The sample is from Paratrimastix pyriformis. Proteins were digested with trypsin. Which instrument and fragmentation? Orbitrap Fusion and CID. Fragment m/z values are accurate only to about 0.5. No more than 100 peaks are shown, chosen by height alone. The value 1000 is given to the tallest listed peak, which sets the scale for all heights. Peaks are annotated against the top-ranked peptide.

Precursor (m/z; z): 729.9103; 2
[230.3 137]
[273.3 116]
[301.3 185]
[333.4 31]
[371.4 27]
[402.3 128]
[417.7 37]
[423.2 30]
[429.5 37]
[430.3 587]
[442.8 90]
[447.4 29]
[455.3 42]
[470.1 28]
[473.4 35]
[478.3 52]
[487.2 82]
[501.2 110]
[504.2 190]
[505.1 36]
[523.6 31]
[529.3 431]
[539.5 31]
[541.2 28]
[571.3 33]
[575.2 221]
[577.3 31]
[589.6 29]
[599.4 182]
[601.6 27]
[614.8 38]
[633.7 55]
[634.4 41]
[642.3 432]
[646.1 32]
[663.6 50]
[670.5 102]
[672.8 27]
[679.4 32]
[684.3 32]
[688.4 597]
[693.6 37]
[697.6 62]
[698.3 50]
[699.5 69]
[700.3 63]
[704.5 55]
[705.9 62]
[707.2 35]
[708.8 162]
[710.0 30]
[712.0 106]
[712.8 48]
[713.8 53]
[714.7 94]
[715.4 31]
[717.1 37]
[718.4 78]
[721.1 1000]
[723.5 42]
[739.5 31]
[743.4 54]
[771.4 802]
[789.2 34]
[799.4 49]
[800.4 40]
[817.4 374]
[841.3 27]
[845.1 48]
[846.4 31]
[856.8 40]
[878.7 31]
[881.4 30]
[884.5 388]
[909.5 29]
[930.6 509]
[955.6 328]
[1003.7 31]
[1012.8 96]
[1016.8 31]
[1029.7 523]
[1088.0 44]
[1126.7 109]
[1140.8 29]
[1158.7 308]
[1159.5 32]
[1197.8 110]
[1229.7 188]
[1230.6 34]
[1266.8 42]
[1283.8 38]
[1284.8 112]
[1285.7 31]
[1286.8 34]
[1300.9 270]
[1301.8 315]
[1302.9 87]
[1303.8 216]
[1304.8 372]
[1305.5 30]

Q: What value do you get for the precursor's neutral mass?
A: The calculation (m/z − 1.00728) × 2 returns 1457.806 Da.

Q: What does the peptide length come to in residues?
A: Length: 12 residues.

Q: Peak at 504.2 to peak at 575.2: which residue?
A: They sit 71.0 apart, and that matches alanine (A) (residue mass 71.0).

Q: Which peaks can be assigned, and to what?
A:
m/z 447.4: y4
m/z 504.2: y5
m/z 575.2: y6
m/z 688.4: y7
m/z 817.4: y8
m/z 930.6: y9
m/z 1029.7: y10
m/z 1158.7: y11
m/z 301.3: b1
m/z 430.3: b2
m/z 529.3: b3
m/z 642.3: b4
m/z 771.4: b5
m/z 884.5: b6
m/z 955.6: b7
m/z 1126.7: b9
m/z 1197.8: b10
m/z 1284.8: b11
m/z 487.2: y5-NH3
m/z 799.4: y8-H2O
m/z 273.3: a1
m/z 402.3: a2
m/z 501.2: a3
m/z 743.4: a5
m/z 721.1: prec-H2O^2
m/z 505.1: y5 isotope
m/z 1159.5: y11 isotope
m/z 1285.7: b11 isotope

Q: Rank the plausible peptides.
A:
1. [TMT6plex]-AEVLELAGNASR, high, 99%

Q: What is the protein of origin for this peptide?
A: Histone H2A (PAPYR_10303, A0ABQ8U8Z0), residues 118 to 129 (other genes whose proteins hold it: 1).

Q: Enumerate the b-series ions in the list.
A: b1, b2, b3, b4, b5, b6, b7, b9, b10 and b11.

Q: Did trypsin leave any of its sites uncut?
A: None were missed.